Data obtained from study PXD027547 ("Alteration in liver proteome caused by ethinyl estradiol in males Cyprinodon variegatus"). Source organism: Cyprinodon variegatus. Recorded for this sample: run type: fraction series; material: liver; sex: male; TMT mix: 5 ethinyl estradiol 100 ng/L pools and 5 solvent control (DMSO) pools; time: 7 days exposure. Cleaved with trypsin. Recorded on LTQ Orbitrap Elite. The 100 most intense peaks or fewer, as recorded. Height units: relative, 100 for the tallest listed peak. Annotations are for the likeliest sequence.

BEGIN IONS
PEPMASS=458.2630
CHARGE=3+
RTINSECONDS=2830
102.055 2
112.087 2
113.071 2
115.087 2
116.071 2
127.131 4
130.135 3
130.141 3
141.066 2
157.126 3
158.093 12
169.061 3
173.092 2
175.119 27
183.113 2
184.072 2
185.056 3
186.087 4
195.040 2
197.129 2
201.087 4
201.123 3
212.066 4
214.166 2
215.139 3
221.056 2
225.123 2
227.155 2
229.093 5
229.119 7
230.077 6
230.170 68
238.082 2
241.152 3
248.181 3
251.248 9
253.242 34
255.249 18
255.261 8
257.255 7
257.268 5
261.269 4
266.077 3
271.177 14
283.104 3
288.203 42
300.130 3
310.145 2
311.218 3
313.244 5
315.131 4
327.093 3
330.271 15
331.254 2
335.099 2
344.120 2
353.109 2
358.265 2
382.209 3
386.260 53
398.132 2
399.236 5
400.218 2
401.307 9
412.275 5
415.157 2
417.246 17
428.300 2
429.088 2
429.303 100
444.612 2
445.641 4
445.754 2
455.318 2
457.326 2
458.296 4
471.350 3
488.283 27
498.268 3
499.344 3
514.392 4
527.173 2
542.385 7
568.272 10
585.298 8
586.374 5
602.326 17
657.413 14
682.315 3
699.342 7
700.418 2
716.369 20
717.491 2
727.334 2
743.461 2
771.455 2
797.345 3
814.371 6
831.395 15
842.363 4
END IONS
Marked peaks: 175.12 (y1); 288.20 (y2); 417.25 (y3); 488.28 (y4); 602.33 (y5); 716.37 (y6); 831.40 (y7); 429.30 (b2); 542.39 (b3); 657.41 (b4); 771.46 (b5); 158.09 (y1-NH3); 271.18 (y2-NH3); 399.24 (y3-H2O); 400.22 (y3-NH3); 585.30 (y5-NH3); 699.34 (y6-NH3); 814.37 (y7-NH3); 412.28 (b2-NH3); 401.31 (a2); 514.39 (a3); 743.46 (a5); 173.09 (int. AE-CO); 186.09 (int. NA); 201.09 (int. AE); 201.12 (int. LD-CO); 229.09 (int. NN); 229.12 (int. LD); 230.08 (int. DN); 300.13 (int. NNA); 315.13 (int. NAE); 344.12 (int. DNN); 415.16 (int. DNNA); 471.35 (int. K(+229.16)L); 586.37 (int. K(+229.16)LD); 700.42 (int. K(+229.16)LDN); 102.06 (imm(E)); 112.09 (imm(R-NH3)); 230.17 (whole tag); 127.13 (reporter ion); 130.14 (reporter ion); 130.14 (reporter ion)
Peptide call: AK(+229.16)LDNNAELR, confident
Chemical formula: C55[13C]4H102N17[15N]O19
Monoisotopic mass: 1371.7673 Da
Backbone bonds with an ion: 8 of 9
Organism: Cyprinodon variegatus
Measured neutral mass: 1371.767 Da
Order not shown by the fragments: A1-K2